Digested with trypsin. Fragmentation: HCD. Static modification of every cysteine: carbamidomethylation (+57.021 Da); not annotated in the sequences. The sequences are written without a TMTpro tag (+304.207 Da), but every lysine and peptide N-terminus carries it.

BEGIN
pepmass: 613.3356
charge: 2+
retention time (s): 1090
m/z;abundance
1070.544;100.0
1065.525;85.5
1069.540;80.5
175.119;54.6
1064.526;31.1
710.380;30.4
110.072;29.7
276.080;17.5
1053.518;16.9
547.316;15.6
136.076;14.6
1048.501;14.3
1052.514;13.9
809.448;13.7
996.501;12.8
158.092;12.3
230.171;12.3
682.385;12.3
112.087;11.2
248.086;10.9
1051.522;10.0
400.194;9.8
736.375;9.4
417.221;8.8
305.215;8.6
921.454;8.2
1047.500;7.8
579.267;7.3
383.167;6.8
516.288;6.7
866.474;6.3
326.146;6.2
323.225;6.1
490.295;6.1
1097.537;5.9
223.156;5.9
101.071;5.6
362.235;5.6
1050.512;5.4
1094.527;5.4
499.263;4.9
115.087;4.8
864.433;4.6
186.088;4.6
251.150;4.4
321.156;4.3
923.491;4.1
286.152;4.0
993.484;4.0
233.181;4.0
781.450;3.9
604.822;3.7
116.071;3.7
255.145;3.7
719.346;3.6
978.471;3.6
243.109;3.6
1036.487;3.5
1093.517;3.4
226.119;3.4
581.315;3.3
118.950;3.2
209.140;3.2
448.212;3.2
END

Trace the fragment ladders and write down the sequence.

At charge 2+, a precursor m/z of 613.3356 gives a neutral mass of 1224.657 Da.

From the C-terminus, the y series, with water plus one proton (19.018) as its origin:
y1 175.119: +156.101 = R
y(n) 417.221: +242.102 = a gap that fits N + Q (order open)
y(n) 516.288: +99.067 = V
y(n) 736.375: +220.087 = a gap that fits G + Y (order open)
y(n) 864.433: +128.058 = Q
Remaining mass between the last y ion and MH+: 361.23 = G with the terminal +304.21

For the b series, read from the N-terminus and start from a proton (1.007):
b1 362.235: +361.228 = G with the terminal +304.21
b2 490.295: +128.060 = Q
b3 547.316: +57.021 = G
b4 710.380: +163.064 = Y
b5 809.448: +99.068 = V
b6 866.474: +57.026 = G
b7 923.491: +57.017 = G
End of the b ladder to MH+ - H2O: 284.16 = a gap that fits Q + R (order open)

b 923.491 plus y 175.119 differs from the neutral mass plus two protons by 128.06 = Q

So the match is GQGYVGGQR, and its mass works out to 1224.654 Da.

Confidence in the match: very strong, 99%
Ion assignments: 175.119 = y(1) | 417.221 = y(4) | 516.288 = y(5) | 736.375 = y(7) | 864.433 = y(8) | 362.235 = b(1) | 490.295 = b(2) | 547.316 = b(3) | 710.380 = b(4) | 809.448 = b(5) | 866.474 = b(6) | 923.491 = b(7) | 158.092 = y(1)-NH3 | 286.152 = y(2)-NH3 | 400.194 = y(4)-NH3 | 499.263 = y(5)-NH3 | 719.346 = y(7)-NH3 | 682.385 = a(4) | 781.450 = a(5) | 604.822 = precursor-NH3^2+ | 243.109 = internal-GGQ | 101.071 = Imm-Q | 112.087 = Imm-R-NH3 | 136.076 = Imm-Y | 305.215 = intact tag